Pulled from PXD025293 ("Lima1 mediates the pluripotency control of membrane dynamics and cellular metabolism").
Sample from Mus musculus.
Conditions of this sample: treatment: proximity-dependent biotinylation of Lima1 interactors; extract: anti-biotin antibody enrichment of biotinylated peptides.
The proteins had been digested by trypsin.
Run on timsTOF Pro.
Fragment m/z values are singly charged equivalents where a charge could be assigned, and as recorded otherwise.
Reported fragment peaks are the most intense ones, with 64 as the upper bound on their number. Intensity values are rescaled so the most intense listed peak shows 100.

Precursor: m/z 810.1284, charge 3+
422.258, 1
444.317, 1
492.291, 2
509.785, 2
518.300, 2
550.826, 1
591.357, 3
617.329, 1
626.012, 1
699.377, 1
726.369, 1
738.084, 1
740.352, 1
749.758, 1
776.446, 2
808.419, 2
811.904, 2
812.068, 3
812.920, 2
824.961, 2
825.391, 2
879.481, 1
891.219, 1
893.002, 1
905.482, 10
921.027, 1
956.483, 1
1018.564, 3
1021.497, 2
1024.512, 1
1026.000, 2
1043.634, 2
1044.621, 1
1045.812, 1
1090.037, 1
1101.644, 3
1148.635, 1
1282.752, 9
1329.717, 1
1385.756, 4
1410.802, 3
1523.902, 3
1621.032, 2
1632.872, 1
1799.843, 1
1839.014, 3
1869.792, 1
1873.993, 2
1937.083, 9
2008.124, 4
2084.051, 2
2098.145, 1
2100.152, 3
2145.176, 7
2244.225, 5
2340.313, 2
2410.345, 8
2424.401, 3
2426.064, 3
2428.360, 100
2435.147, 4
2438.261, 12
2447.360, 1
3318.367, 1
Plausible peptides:
  AIVHAVGQELQVT[Dehydrated]GPFNLQLIAK 0.85
Mods: dehydration on T13
Monoisotopic mass: 2427.3638 Da
Precursor error: -0.2 ppm
Share of listed intensity explained: 66%
Cleavages seen: 13 of 22
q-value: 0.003
Protein match: Multifunctional protein CAD (Cad, B2RQC6)
Species: Mus musculus
What each peak is:
y4 444.317
b5 492.291
b10^2+ 509.785
y10^2+ 550.826
b6 591.357
b8 776.446
b9 905.482
b10 1018.564
y9 1043.634
y12 1282.752
b14 1385.756
y13 1410.802
y14 1523.902
b18-H2O 1839.014
y18 1937.083
y19 2008.124
b20 2098.145
y20 2145.176
y21 2244.225
y22-NH3 2340.313
precursor 2428.360